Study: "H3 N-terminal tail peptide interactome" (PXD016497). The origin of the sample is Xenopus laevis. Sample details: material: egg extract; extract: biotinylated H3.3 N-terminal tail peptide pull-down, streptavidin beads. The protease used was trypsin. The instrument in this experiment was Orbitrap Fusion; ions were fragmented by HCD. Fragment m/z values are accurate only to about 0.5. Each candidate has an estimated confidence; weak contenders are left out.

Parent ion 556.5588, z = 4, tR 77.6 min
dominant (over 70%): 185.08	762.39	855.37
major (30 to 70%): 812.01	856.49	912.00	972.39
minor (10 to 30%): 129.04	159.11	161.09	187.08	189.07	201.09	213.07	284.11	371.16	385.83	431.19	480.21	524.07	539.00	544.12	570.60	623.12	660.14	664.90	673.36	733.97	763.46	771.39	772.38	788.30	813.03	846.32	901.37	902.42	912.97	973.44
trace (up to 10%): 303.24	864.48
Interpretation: VISTLSVGFD[Dehydrated]HLALDEIKQR
How sure: high
Elemental formula: C100H163N27O30
Monoisotopic mass: 2222.2059 Da
Cleavages seen: 14 of 19
Neutral mass: 2222.206 Da
Interpreted peaks:
| m/z | ion |
|---|---|
| 762.39 | y(13)(2+) |
| 855.37 | y(15)(2+) |
| 185.08 | a(2) |
| 812.01 | y(14)(2+) |
| 912.00 | y(16)(2+) |
| 972.39 | y(8) |
| 213.07 | b(2) |
| 901.37 | y(7) |
| 788.30 | y(6) |
| 973.44 | y(8) 13C |
| 570.60 | y(15)(3+) |
| 431.19 | y(3) |
| 544.12 | y(4) |
| 733.97 | y(12)(2+) |
| 673.36 | y(5) |
| 660.14 | y(11)(2+) |
| 303.24 | y(2) |